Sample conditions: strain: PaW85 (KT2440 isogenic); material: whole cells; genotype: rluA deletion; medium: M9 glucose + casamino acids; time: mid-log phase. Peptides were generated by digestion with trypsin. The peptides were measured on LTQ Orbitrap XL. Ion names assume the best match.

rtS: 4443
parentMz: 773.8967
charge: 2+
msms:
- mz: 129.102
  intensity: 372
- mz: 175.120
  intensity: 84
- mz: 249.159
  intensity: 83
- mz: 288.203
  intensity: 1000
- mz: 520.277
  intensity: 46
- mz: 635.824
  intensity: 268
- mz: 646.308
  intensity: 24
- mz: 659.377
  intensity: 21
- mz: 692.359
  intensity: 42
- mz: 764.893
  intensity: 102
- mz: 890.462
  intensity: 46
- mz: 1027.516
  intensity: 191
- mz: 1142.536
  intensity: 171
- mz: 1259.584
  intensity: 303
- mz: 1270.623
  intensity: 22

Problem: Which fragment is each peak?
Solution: y1 = 175.120 | y2 = 288.203 | y8 = 890.462 | y9 = 1027.516 | y10 = 1142.536 | y11 = 1270.623 | y11(2+) = 635.824 | y12(2+) = 692.359 | b4 = 520.277 | b11 = 1259.584 | a2 = 249.159 | precursor-H2O(2+) = 764.893

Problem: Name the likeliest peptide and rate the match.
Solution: YLKDHDTTGLDIR
Est. probability: 0.99
Alternatives: -

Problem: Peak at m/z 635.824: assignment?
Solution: That's y11(2+) at m/z 635.824, in other words the last 11 residues (KDHDTTGLDIR), charge 2+.

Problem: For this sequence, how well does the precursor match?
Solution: The theoretical m/z is 773.8966, which gives an error of +0.1 ppm.